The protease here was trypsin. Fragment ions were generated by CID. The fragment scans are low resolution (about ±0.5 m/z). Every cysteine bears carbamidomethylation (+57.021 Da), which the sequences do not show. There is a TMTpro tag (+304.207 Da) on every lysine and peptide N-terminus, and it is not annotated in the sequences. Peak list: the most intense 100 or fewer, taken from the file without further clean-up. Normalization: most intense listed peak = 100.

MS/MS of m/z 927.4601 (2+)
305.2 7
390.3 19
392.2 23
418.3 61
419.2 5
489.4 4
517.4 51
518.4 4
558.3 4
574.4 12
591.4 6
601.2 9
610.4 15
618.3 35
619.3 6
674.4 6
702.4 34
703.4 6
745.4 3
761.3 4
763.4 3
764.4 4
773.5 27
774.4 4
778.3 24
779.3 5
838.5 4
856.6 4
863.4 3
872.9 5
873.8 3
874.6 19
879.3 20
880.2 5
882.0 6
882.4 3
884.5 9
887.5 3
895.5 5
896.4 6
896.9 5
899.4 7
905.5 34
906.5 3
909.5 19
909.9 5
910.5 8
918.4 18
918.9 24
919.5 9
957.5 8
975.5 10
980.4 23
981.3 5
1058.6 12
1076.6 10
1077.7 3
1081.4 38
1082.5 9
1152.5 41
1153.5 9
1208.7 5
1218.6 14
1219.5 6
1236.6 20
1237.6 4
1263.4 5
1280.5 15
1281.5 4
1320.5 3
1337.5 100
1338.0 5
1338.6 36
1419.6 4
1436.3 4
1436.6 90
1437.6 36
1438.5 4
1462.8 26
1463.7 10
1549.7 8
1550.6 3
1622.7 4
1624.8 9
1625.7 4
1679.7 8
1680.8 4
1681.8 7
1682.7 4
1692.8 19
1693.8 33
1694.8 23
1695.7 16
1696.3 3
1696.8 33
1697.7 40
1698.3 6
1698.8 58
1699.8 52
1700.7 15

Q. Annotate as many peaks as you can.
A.
m/z 392.2: y3+
m/z 618.3: y5+
m/z 778.3: y6+
m/z 879.3: y7+
m/z 980.4: y8+
m/z 1081.4: y9+
m/z 1152.5: y10+
m/z 1280.5: y11+
m/z 1337.5: y12+
m/z 1436.6: y13+
m/z 418.3: b1+
m/z 517.4: b2+
m/z 574.4: b3+
m/z 702.4: b4+
m/z 773.5: b5+
m/z 874.6: b6+
m/z 975.5: b7+
m/z 1076.6: b8+
m/z 1236.6: b9+
m/z 1462.8: b11+
m/z 1679.7: b13+
m/z 601.2: y5-NH3+
m/z 761.3: y6-NH3+
m/z 1263.4: y11-NH3+
m/z 1320.5: y12-NH3+
m/z 1419.6: y13-NH3+
m/z 856.6: b6-H2O+
m/z 957.5: b7-H2O+
m/z 1058.6: b8-H2O+
m/z 1218.6: b9-H2O+
m/z 390.3: a1+
m/z 489.4: a2+
m/z 674.4: a4+
m/z 745.4: a5+
m/z 1208.7: a9+
m/z 918.4: precursor-H2O++
m/z 419.2: b1+ 13C
m/z 518.4: b2+ 13C
m/z 619.3: y5+ 13C
m/z 703.4: b4+ 13C
m/z 774.4: b5+ 13C
m/z 779.3: y6+ 13C
m/z 880.2: y7+ 13C
m/z 981.3: y8+ 13C
m/z 1077.7: b8+ 13C
m/z 1082.5: y9+ 13C
m/z 1153.5: y10+ 13C
m/z 1219.5: b9-H2O+ 13C
m/z 1237.6: b9+ 13C
m/z 1281.5: y11+ 13C
m/z 1437.6: y13+ 13C
m/z 1463.7: b11+ 13C
m/z 1680.8: b13+ 13C

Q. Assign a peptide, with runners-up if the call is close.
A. LVGQATTTCPEGCR (very strong)

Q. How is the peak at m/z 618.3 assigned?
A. The peak at m/z 618.3 belongs to y5+, i.e. the last 5 residues (PEGCR), charge 1+.

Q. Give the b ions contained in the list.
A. b1, b2, b3, b4, b5, b6, b7, b8, b9, b11 and b13.